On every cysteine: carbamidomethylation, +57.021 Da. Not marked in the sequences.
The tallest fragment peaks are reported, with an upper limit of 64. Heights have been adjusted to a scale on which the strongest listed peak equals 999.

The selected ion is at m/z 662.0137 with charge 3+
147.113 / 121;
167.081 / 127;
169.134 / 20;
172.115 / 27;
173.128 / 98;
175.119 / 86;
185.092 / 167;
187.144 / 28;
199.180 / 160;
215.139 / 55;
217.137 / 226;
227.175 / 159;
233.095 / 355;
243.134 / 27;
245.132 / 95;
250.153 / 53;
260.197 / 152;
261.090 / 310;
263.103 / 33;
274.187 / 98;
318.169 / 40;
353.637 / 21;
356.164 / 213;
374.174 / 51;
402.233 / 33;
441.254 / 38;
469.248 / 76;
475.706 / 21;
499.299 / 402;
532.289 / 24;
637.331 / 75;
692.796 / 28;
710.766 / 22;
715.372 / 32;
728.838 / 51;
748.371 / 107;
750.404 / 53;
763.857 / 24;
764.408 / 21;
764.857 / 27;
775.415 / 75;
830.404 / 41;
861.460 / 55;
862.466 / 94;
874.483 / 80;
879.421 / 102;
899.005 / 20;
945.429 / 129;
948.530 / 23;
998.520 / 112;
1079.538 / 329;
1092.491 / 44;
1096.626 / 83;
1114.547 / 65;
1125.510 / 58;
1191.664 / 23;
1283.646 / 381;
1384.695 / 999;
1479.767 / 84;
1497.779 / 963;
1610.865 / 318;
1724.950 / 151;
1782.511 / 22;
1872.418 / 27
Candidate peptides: {"EMLLLTGLDHITEEELK": "99%"}
Chemical formula: C87H146N20O30S
Theoretical neutral mass: 1983.0234 Da
Bonds covered: 10 of 16
Protein: Interferon-inducible protein AIM2 (Aim2, Q91VJ1)
Location: 7-23
Taxon: Mus musculus
Peak assignments:
y1	147.113
internal LT-CO	187.144
internal LL-CO	199.180
internal LT	215.139
internal ML-CO	217.137
internal LL	227.175
a2	233.095
internal EL	243.134
internal ML	245.132
y2	260.197
b2	261.090
b3-H2O	356.164
b3	374.174
b4-H2O	469.248
y6	748.371
y7	861.460
y8	998.520
y11	1283.646
y12	1384.695
y13-H2O	1479.767
y13	1497.779
y14	1610.865

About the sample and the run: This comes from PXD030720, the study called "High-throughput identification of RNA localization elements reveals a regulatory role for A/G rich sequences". The sample comes from Mus musculus. Recorded for this sample: material: RNA pull-down eluate from differentiated neuronal cell lysate; extract: desthiobiotinylated RNA affinity purification. The sample was digested using trypsin. Acquisition instrument: Q Exactive HF. Note that fragments of known charge are reported as if singly charged.